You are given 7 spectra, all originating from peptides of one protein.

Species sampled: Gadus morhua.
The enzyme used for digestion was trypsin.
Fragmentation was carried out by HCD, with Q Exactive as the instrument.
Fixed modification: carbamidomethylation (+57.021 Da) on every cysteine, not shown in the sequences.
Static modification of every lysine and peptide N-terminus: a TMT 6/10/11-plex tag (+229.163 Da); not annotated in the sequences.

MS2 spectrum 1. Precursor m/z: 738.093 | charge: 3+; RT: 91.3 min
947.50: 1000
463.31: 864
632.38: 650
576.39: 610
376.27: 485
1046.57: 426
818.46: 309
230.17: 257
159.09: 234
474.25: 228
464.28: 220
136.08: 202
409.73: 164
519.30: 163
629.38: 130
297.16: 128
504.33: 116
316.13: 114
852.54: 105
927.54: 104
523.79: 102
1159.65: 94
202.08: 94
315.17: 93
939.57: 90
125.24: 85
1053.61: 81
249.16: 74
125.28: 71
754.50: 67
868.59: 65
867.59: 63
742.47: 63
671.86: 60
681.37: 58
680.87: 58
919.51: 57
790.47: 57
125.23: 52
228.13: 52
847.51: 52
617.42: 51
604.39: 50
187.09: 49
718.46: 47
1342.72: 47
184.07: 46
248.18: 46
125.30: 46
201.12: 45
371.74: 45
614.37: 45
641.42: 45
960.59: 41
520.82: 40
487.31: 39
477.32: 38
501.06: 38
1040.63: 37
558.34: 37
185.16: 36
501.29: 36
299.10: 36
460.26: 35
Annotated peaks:
y_1: 376.27
y_2: 463.31
y_3: 576.39
y_5: 852.54
y_6: 939.57
y_7: 1053.61
b_3: 519.30
b_4: 632.38
b_5: 818.46
b_6: 947.50
b_7: 1046.57
b_8: 1159.65
b_3-H2O: 501.29
b_4-H2O: 614.37
b_10-H2O: 1342.72
a_4: 604.39
a_5: 790.47
a_6: 919.51
int(NS-H2O): 184.07
int(SL): 201.12
int(NS): 202.08
int(LN): 228.13
int(LNS-H2O): 297.16
int(LNS): 315.17
int(WE): 316.13
Y immonium: 136.08
W immonium: 159.09
tag ion: 230.17
Assignment: STTLWEVLNSLYISK
Estimated confidence: 99%

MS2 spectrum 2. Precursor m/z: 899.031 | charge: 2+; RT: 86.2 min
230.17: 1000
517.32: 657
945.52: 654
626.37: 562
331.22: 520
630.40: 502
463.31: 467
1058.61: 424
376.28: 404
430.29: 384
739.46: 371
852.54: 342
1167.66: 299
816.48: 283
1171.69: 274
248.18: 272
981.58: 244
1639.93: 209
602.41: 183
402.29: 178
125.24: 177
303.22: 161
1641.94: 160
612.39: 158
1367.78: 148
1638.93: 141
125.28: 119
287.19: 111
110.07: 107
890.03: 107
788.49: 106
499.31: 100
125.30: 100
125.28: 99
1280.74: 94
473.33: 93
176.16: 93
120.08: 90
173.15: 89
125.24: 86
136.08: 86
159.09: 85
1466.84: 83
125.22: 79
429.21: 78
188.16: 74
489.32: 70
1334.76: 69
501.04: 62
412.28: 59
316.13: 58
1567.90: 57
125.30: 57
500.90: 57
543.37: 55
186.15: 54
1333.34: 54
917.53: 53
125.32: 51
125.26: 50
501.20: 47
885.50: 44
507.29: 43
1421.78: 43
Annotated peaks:
y_1: 376.28
y_2: 463.31
y_3: 626.37
y_4: 739.46
y_5: 852.54
y_6: 981.58
y_7: 1167.66
y_8: 1280.74
y_9: 1367.78
y_10: 1466.84
b_1: 331.22
b_2: 430.29
b_3: 517.32
b_4: 630.40
b_5: 816.48
b_6: 945.52
b_7: 1058.61
b_8: 1171.69
b_9: 1334.76
b_10: 1421.78
b_2-H2O: 412.28
b_3-H2O: 499.31
b_4-H2O: 612.39
a_1: 303.22
a_2: 402.29
a_3: 489.32
a_4: 602.41
a_5: 788.49
a_6: 917.53
p-H2O 2+: 890.03
int(WE): 316.13
int(LWE): 429.21
Y immonium: 136.08
W immonium: 159.09
tag ion: 230.17
Assignment: TVSLWELLYSK
Estimated confidence: 99%

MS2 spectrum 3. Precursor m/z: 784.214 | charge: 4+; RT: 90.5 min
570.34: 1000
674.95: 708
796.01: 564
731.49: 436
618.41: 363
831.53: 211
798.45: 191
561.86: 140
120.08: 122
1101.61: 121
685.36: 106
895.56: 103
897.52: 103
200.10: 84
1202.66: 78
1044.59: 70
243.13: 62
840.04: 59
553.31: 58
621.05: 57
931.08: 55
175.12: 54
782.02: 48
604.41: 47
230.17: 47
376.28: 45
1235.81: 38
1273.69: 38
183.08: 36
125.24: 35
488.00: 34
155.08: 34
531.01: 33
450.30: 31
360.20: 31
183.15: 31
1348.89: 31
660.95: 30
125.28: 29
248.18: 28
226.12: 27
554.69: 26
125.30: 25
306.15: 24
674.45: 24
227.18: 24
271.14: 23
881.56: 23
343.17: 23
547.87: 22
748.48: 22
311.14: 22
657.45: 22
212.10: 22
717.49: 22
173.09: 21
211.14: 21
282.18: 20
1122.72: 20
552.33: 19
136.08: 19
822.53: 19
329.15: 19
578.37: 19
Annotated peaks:
y_1: 175.12
y_3: 360.20
y_5: 570.34
y_6: 685.36
y_7: 798.45
y_8: 897.52
y_9: 1044.59
y_10: 1101.61
y_11: 1202.66
y_12: 1273.69
b_9: 1122.72
b_9 2+: 561.86
b_10: 1235.81
b_10 2+: 618.41
b_11: 1348.89
b_11 2+: 674.95
b_12 2+: 731.49
b_13 2+: 796.01
b_14 2+: 831.53
b_15 2+: 895.56
b_16 2+: 931.08
y_3-NH3: 343.17
y_5-NH3: 553.31
b_14-H2O 2+: 822.53
int(PG): 155.08
int(TA): 173.09
int(PI-CO): 183.15
int(AQ): 200.10
int(PI): 211.14
int(LL): 227.18
int(LE): 243.13
int(AQA): 271.14
int(PIA): 282.18
int(TGF): 306.15
int(EAQ-H2O): 311.14
int(EAQ): 329.15
F immonium: 120.08
tag ion: 230.17
Assignment: ALLRPGTALILLEAQAATGFVIDPIANR
Estimated confidence: 99%

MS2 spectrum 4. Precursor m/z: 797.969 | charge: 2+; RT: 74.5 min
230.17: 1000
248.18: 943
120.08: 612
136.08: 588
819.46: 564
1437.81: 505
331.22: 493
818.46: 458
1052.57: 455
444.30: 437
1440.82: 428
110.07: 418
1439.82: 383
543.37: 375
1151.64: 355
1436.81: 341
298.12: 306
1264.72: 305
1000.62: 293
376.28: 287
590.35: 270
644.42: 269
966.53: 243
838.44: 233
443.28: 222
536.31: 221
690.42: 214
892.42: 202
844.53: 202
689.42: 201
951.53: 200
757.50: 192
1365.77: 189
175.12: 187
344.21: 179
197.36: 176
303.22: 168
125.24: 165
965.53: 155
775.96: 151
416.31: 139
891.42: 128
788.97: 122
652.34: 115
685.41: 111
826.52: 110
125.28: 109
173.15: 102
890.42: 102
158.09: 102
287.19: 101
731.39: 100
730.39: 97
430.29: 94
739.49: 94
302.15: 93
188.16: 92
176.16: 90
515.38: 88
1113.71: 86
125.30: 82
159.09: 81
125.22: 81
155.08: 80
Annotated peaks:
y_1: 175.12
y_6: 652.34
y_8: 838.44
y_9: 951.53
y_10: 1052.57
y_11: 1151.64
y_12: 1264.72
b_1: 331.22
b_2: 444.30
b_3: 543.37
b_4: 644.42
b_5: 757.50
b_6: 844.53
b_8: 1000.62
b_9: 1113.71
y_1-NH3: 158.09
y_3-NH3: 302.15
b_5-H2O: 739.49
b_6-H2O: 826.52
a_1: 303.22
a_2: 416.31
a_3: 515.38
p-H2O 2+: 788.97
Y immonium: 136.08
tag ion: 230.17
Assignment: TLVTISVGLYSGR
Estimated confidence: 99%

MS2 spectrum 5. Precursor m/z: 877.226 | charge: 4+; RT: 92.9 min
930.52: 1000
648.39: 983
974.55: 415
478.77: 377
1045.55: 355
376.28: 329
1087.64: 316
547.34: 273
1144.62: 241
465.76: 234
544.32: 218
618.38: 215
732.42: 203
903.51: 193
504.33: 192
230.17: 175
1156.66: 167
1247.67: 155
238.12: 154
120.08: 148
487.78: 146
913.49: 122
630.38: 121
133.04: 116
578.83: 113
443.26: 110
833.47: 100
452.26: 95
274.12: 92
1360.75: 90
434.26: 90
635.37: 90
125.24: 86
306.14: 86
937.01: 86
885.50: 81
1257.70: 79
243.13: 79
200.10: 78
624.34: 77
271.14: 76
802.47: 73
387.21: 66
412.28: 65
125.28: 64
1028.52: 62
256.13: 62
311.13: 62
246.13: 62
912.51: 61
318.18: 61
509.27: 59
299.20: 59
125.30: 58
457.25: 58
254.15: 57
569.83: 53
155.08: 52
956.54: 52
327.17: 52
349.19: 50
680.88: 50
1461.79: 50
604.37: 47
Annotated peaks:
y_1: 376.28
y_2: 504.33
y_3: 618.38
y_4: 732.42
y_5: 833.47
y_6: 930.52
y_6 2+: 465.76
y_7: 1045.55
y_8: 1144.62
y_9: 1257.70
y_11: 1461.79
b_2: 434.26
b_3: 547.34
b_4: 648.39
b_6: 802.47
b_7: 903.51
b_8: 974.55
b_9: 1087.64
b_10: 1247.67
b_11: 1360.75
y_6-H2O: 912.51
y_6-NH3: 913.49
y_6-NH3 2+: 457.25
y_7-NH3: 1028.52
b_4-H2O: 630.38
b_7-H2O: 885.50
b_8-H2O: 956.54
int(PG): 155.08
int(AQ): 200.10
int(TPG-H2O): 238.12
int(LE): 243.13
int(LC-CO): 246.13
int(TPG): 256.13
int(AQA): 271.14
int(LC): 274.12
int(TGF): 306.14
int(GFI): 318.18
int(PGTA): 327.17
int(LCL): 387.21
F immonium: 120.08
C(cam) immonium: 133.04
tag ion: 230.17
Assignment: GFITPGTALCLLEAQAATGFIVDPTNNQK
Estimated confidence: 99%

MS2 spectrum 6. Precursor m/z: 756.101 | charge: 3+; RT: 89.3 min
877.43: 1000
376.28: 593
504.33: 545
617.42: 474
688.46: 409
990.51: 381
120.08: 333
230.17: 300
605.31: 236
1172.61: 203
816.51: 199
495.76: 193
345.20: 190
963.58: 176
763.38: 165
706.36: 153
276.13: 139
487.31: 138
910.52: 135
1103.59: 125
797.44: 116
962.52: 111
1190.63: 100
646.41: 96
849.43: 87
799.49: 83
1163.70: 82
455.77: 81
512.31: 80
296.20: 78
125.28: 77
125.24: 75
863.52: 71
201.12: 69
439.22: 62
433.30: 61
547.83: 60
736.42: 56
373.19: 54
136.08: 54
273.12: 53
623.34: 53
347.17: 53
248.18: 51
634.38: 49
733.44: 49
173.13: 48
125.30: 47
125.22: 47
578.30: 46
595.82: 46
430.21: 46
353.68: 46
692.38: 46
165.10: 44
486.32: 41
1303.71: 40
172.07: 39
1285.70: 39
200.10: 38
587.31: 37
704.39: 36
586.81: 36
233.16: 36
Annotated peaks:
y_1: 376.28
y_2: 504.33
y_3: 617.42
y_4: 688.46
y_5: 816.51
y_6: 963.58
y_8: 1163.70
b_1: 345.20
b_3: 605.31
b_4: 706.36
b_5: 763.38
b_6: 877.43
b_7: 990.51
b_8: 1103.59
b_9: 1190.63
b_10: 1303.71
y_2-H2O: 486.32
y_2-NH3: 487.31
y_5-NH3: 799.49
b_9-H2O: 1172.61
b_10-H2O: 1285.70
a_6: 849.43
a_7: 962.52
int(GN): 172.07
int(IS-CO): 173.13
int(QA): 200.10
int(IS): 201.12
int(TGN): 273.12
int(FQ): 276.13
int(FQA): 347.17
F immonium: 120.08
Y immonium: 136.08
tag ion: 230.17
Assignment: DPYTGNIISLFQALQK
Estimated confidence: 99%

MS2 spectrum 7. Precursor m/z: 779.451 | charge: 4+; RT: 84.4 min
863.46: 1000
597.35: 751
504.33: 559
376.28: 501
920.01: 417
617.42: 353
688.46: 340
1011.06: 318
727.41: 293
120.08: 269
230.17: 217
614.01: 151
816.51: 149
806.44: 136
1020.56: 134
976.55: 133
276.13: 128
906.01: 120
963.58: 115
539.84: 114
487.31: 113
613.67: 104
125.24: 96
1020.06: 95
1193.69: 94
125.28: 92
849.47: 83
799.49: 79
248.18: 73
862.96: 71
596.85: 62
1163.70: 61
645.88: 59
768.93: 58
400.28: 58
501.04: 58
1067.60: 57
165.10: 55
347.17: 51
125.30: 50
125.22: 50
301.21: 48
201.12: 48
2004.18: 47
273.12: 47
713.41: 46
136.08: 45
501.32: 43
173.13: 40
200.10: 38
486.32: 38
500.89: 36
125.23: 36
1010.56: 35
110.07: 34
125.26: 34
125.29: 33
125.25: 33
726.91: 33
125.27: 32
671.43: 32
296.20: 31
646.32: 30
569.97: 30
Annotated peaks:
y_1: 376.28
y_2: 504.33
y_3: 617.42
y_4: 688.46
y_5: 816.51
y_6: 963.58
y_8: 1163.70
b_1: 301.21
b_2: 400.28
b_3: 501.32
b_6 2+: 539.84
b_7: 1193.69
b_7 2+: 597.35
b_8 2+: 645.88
b_9 2+: 727.41
b_11 2+: 806.44
b_12 2+: 863.46
b_13 2+: 920.01
b_14 2+: 976.55
b_15 2+: 1020.06
y_2-H2O: 486.32
y_2-NH3: 487.31
y_4-NH3: 671.43
y_5-NH3: 799.49
y_16-NH3 2+: 1010.56
b_10-H2O 2+: 768.93
b_15-H2O 2+: 1011.06
b_16-H2O 2+: 1067.60
int(VT-CO): 173.13
int(QA): 200.10
int(VT): 201.12
int(TGN): 273.12
int(FQ): 276.13
int(FQA): 347.17
int(PYTGNI): 646.32
F immonium: 120.08
Y immonium: 136.08
tag ion: 230.17
b_15 2+ isotope: 1020.56
Assignment: AVTGYKDPYTGNIISLFQALQK
Estimated confidence: 99%

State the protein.
Epiplakin (A0A8C5CCK4).